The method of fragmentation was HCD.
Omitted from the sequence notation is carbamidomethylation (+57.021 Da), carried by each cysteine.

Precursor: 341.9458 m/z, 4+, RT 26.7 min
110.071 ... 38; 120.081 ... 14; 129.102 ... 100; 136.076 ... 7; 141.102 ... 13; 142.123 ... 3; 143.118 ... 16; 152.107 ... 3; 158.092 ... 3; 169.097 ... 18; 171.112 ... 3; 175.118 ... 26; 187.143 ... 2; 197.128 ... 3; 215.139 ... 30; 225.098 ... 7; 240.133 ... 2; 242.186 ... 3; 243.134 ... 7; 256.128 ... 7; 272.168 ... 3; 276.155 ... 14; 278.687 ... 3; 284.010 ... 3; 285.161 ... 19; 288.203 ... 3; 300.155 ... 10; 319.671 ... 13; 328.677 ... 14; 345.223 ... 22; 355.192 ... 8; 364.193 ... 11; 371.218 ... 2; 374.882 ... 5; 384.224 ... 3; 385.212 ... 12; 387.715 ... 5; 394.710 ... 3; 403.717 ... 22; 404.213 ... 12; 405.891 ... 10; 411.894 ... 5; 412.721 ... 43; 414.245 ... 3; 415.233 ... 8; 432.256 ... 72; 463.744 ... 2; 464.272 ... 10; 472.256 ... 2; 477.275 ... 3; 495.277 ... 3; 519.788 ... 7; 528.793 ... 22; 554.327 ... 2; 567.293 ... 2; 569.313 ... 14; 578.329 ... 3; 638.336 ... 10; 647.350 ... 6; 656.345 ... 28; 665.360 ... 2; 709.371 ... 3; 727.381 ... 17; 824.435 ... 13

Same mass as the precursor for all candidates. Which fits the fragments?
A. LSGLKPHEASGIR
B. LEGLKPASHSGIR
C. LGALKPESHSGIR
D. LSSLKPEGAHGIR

B, namely LEGLKPASHSGIR.

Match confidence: 99%
Labelled peaks:
m/z 110.071: immonium H
m/z 141.102: int PA-CO
m/z 143.118: int GL-CO
m/z 158.092: y1-NH3
m/z 169.097: int PA
m/z 171.112: int GL
m/z 175.118: y1
m/z 215.139: a2
m/z 225.098: int SH
m/z 242.186: int LK
m/z 243.134: b2
m/z 256.128: int PAS
m/z 276.155: y5-H2O^2
m/z 285.161: y5^2
m/z 288.203: y2
m/z 300.155: b3
m/z 319.671: y6-H2O^2
m/z 328.677: y6^2
m/z 345.223: y3
m/z 355.192: y7-H2O^2
m/z 364.193: y7^2
m/z 374.882: y11^3
m/z 384.224: int KPAS
m/z 403.717: y8-H2O^2
m/z 412.721: y8^2
m/z 414.245: y4-H2O
m/z 415.233: y4-NH3
m/z 432.256: y4
m/z 569.313: y5
m/z 638.336: y6-H2O
m/z 656.345: y6
m/z 709.371: y7-H2O
m/z 727.381: y7
m/z 824.435: y8